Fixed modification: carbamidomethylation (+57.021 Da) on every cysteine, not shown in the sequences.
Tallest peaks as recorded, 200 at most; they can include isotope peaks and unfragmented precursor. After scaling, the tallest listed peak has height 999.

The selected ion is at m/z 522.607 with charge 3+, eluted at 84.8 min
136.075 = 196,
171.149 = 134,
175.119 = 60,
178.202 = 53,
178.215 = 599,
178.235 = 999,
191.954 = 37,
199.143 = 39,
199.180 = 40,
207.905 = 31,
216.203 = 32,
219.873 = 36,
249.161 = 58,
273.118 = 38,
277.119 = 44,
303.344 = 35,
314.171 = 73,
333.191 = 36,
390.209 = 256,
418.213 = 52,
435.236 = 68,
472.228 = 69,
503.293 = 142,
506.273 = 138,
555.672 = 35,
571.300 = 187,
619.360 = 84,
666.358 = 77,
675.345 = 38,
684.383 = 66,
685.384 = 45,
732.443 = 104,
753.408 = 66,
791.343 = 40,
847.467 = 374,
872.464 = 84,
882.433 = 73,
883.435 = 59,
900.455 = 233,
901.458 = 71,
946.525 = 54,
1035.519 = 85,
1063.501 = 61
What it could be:
#1 RWEVISEYIGTGR: 0.99
Modifications: none
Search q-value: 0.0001
Annotation:
| m/z | ion |
|---|---|
| 175.119 | y1 +R |
| 333.191 | y3 +TG |
| 390.209 | y4 +G |
| 503.293 | y5 +I |
| 666.358 | y6 +Y |
| 882.433 | y8 +SE |
| 472.228 | b3 +RWE |
| 571.300 | b4 +V |
| 684.383 | b5 +I |
| 900.455 | b7 +SE |
| 753.408 | b6-H2O |
| 872.464 | a7 |
| 136.075 | imm(Y) |
| 685.384 | b5 iso1 |
| 883.435 | y8 iso1 |
| 901.458 | b7 iso1 |

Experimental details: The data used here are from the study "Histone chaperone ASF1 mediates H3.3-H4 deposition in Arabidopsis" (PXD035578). Organism(s): Arabidopsis thaliana. Experimental condition: strain: Col-0; method: IP-MS, 140 min gradient, Orbitrap. Proteins were subjected to digestion with trypsin. MS/MS fragmentation: HCD.